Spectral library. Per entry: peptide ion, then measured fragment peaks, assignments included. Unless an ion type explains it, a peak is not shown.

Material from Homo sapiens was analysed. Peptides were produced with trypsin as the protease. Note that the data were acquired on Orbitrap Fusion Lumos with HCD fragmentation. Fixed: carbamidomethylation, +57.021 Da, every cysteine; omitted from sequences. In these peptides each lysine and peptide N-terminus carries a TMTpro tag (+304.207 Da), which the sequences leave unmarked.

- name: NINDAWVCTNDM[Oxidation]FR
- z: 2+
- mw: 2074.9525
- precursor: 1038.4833
Product m/z;relative abundance;Annotation
159.092;1;immonium W
175.119;5;y(1)
305.161;1;y(2)-17
305.215;2;tag ion
322.188;3;y(2)
391.263;2;a(1)
405.225;14;y(3)-64
419.258;15;b(1)
469.223;7;y(3)
491.156;1;int. CTND
504.347;4;a(2)
520.252;2;y(4)-64
532.342;6;b(2)
634.295;1;y(5)-64
646.385;4;b(3)
735.343;2;y(6)-64
744.386;1;b(4)-17
761.412;21;b(4)
799.340;1;y(6)
832.449;12;b(5)
895.373;6;y(7)-64
959.371;3;y(7)
990.533;5;a(6)
994.441;7;y(8)-64
1006.484;100;parent-64^2+
1018.528;12;b(6)
1029.479;1;parent-18^2+
1029.975;4;parent-17^2+
1058.440;2;y(8)
1089.602;1;a(7)
1117.597;12;b(7)
1180.520;7;y(9)-64
1244.518;2;y(9)
1251.557;28;y(10)-64
1277.628;2;b(8)
1315.556;7;y(10)
1366.585;5;y(11)-64
1378.674;1;b(9)
1430.584;1;y(11)
1480.626;9;y(12)-64
1492.719;1;b(10)
1544.625;2;y(12)
1579.749;2;a(11)
1593.710;6;y(13)-64
1607.745;5;b(11)
1657.708;1;y(13)
1884.833;1;b(13)-17
//
Probability: 0.99

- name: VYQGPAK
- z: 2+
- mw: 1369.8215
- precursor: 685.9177
Product m/z;relative abundance;Annotation
136.076;2;immonium Y
305.214;30;tag ion
376.288;49;a(1)
404.283;99;b(1)
451.320;36;y(1)
522.358;4;y(2)
539.352;8;a(2)
567.346;48;b(2)
619.410;54;y(3)
658.419;2;y(4)-18
667.410;13;a(3)
676.432;100;y(4)
676.912;3;parent-18^2+
677.403;6;parent-17^2+
695.405;52;b(3)
752.426;32;b(4)
787.464;25;y(5)-17
804.490;28;y(5)
849.477;2;b(5)
892.522;7;a(6)
920.517;17;b(6)
967.553;76;y(6)
//
Probability: 0.99

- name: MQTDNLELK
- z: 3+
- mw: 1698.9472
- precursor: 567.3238
Product m/z;relative abundance;Annotation
305.214;12;tag ion
331.125;5;int. TDN
408.260;4;a(1)
436.255;35;b(1)
451.320;100;y(1)
536.318;3;a(2)
564.314;34;b(2)
564.404;61;y(2)
647.351;3;b(3)-18
665.362;12;b(3)
675.436;8;y(3)-18
693.447;27;y(3)
780.388;27;b(4)
806.531;2;y(4)
866.436;6;a(5)
876.421;3;b(5)-18
877.410;5;b(5)-17
894.431;50;b(5)
1007.514;4;b(6)
1136.558;3;b(7)
1137.559;4;b(7) isotope
//
Probability: 0.99

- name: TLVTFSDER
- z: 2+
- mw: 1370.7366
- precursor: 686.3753
Product m/z;relative abundance;Annotation
120.081;5;immonium F
158.093;2;y(1)-17
175.119;22;y(1)
245.077;1;int. DE
286.151;3;y(2)-18
287.135;5;y(2)-17
304.162;100;y(2)
305.215;3;tag ion
332.109;1;int. SDE
378.268;2;a(1)
402.161;2;y(3)-17
406.262;10;b(1)
419.189;1;y(3)
451.183;1;int. TFSD
489.194;3;y(4)-17
491.353;1;a(2)
501.337;2;b(2)-18
506.221;2;y(4)
519.347;12;b(2)
590.420;2;a(3)
618.415;17;b(3)
636.262;1;y(5)-17
653.288;2;y(5)
677.370;6;parent-18^2+
691.468;1;a(4)
701.452;4;b(4)-18
719.462;12;b(4)
737.311;1;y(6)-17
754.336;5;y(6)
838.537;1;a(5)
848.521;3;b(5)-18
853.405;5;y(7)
866.530;5;b(5)
953.561;2;b(6)
966.488;8;y(8)
1050.576;3;b(7)-18
1068.589;32;b(7)
//
Probability: 0.99

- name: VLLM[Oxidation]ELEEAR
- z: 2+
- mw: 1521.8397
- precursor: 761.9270
Product m/z;relative abundance;Annotation
175.119;5;y(1)
229.129;1;y(2)-17
246.156;9;y(2)
305.214;3;tag ion
375.198;3;y(3)
376.288;6;a(1)
404.283;9;b(1)
517.367;5;b(2)
602.456;1;a(3)
617.325;4;y(5)
630.451;4;b(3)
713.488;2;b(4)-64
729.927;100;parent-64^2+
746.368;2;y(6)
752.921;1;parent-18^2+
829.404;2;y(7)-64
842.530;4;b(5)-64
906.529;2;b(5)
942.487;3;y(8)-64
955.614;1;b(6)-64
1055.571;9;y(9)-64
1084.656;2;b(7)-64
1119.571;2;y(9)
1148.652;1;b(7)
1213.697;3;b(8)-64
//
Probability: 0.99